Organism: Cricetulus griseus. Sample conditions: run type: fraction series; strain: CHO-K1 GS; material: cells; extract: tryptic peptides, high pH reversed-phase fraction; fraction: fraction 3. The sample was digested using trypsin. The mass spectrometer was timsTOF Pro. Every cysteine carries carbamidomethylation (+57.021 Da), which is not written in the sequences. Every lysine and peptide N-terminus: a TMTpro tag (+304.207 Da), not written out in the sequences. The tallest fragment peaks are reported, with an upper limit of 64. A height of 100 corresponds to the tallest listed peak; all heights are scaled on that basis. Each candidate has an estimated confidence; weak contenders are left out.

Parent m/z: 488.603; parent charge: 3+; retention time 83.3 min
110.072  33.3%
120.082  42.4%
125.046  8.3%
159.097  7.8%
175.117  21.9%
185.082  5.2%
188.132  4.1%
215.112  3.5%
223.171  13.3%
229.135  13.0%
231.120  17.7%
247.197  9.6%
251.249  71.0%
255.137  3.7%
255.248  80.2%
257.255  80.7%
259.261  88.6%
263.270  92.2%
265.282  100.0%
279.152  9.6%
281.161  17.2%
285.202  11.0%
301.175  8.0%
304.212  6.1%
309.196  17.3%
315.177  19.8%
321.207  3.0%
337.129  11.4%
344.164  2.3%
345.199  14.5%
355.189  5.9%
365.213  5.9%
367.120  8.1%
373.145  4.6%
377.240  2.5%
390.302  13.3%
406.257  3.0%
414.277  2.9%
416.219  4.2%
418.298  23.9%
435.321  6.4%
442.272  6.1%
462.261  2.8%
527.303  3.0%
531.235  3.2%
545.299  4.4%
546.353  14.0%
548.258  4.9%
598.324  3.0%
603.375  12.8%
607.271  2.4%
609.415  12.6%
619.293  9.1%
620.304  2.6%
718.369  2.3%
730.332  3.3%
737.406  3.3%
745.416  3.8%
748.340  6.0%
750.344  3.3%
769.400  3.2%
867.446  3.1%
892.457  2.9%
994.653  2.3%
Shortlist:
1) LQGLEANCVR (confidence 0.90)
Mods: only the fixed ones; Bonds covered: 7 of 9; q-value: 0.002; Order not shown by the fragments: N7-V9
Annotation: 175.117 is y1, 390.302 is a1, 418.298 is b1, 531.235 is y4-NH3, 546.353 is b2, 548.258 is y4, 603.375 is b3, 619.293 is y5, 730.332 is y6-H2O, 748.340 is y6